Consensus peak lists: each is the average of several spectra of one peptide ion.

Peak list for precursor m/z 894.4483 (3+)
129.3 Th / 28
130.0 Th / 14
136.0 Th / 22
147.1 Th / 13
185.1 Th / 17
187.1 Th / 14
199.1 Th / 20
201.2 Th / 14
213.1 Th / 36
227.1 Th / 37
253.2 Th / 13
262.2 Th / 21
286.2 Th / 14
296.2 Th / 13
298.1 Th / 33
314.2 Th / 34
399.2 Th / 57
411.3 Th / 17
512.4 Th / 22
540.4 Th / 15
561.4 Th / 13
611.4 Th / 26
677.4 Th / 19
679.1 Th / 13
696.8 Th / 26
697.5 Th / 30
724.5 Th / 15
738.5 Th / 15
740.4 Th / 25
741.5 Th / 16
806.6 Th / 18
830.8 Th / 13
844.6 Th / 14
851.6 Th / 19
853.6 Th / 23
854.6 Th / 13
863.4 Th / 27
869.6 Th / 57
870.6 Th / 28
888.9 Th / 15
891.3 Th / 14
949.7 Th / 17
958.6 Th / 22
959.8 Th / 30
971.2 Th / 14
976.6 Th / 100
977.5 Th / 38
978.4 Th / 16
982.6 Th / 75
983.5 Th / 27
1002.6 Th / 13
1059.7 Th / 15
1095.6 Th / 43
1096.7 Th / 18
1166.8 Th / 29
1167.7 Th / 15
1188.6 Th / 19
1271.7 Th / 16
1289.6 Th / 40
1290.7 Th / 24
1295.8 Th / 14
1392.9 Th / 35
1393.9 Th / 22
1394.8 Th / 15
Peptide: KDGYNVEGLPDTPEALIEEVIHDK - 0.99
Monoisotopic mass: 2680.3232 Da
Bonds covered: 17 of 23
Residues whose order the peaks leave open: K1-V6, P10-D11
Ion assignments: 147.1 -> y1 | 227.1 -> b2-NH3 | 262.2 -> y2 | 399.2 -> y3 | 512.4 -> y4 | 561.4 -> b5-NH3 | 611.4 -> y5 | 677.4 -> b6 | 738.5 -> y13-H2O++ | 740.4 -> y6 | 806.6 -> b7 | 844.6 -> y15-H2O++ | 853.6 -> y15++ | 863.4 -> b8 | 869.6 -> y7 | 870.6 -> y7 isotope | 888.9 -> precursor-H2O+++ | 958.6 -> b9-H2O | 976.6 -> b9 | 977.5 -> b9 isotope | 982.6 -> y8 | 983.5 -> y8 isotope | 1095.6 -> y9 | 1096.7 -> y9 isotope | 1166.8 -> y10 | 1167.7 -> y10 isotope | 1188.6 -> b11 | 1271.7 -> b12-H2O | 1289.6 -> b12 | 1290.7 -> b12 isotope | 1295.8 -> y11 | 1392.9 -> y12 | 1393.9 -> y12 isotope

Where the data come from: Taxonomy: Zea mays. The experiment used HCD for fragmentation. The fragment scans are low resolution (about ±0.5 m/z).